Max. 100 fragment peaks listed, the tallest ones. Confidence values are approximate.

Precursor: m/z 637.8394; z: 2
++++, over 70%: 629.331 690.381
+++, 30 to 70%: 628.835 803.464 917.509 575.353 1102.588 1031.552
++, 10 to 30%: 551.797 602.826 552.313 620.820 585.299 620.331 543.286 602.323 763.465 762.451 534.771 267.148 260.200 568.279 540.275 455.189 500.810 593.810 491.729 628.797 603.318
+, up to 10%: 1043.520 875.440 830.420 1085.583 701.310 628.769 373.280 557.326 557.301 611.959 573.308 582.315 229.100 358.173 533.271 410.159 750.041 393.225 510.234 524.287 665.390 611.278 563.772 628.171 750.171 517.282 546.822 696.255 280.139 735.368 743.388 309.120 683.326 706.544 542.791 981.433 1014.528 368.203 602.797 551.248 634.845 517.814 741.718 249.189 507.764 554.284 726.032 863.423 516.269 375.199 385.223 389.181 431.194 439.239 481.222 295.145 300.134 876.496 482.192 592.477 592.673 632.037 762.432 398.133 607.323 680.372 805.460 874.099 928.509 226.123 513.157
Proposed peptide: ATANNLDW[+15.9949]LLK
Certainty: probable, 90%
Mods: oxidation on W8
Elemental formula: C57H91N15O18
Monoisotopic mass: 1273.6667 Da
Precursor mass error: -1.9 ppm
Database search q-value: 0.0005
Neutral mass: 1273.664 Da
Residues the ladder does not order: L10-K11
Labelled peaks: [(260.200, "y2 +LK"), (373.280, "y3 +L"), (575.353, "y4 +W[+15.9949]"), (690.381, "y5 +D"), (803.464, "y6 +L"), (917.509, "y7 +N"), (1031.552, "y8 +N"), (1102.588, "y9 +A"), (551.797, "y9^2"), (602.323, "y10^2 +T"), (358.173, "b4"), (585.299, "b6 +NL"), (1014.528, "y8-NH3"), (507.764, "y8-NH3^2"), (542.791, "y9-H2O^2"), (543.286, "y9-NH3^2"), (593.810, "y10-NH3^2"), (455.189, "b5-NH3"), (568.279, "b6-NH3"), (557.301, "a6"), (628.835, "parent-H2O^2"), (629.331, "parent-NH3^2"), (431.194, "internal-LDW[+15.9949]"), (602.826, "y10^2 iso1")]

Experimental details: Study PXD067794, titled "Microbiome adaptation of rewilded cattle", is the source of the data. The sample was prepared from Bos taurus. Sample details: material: feces; setting: rewilded free-ranging herd, forest and coastal foraging; extract: microbial cell protein, in-gel tryptic digest. Proteins were proteolysed with trypsin. Tandem mass spectra were obtained on timsTOF Pro.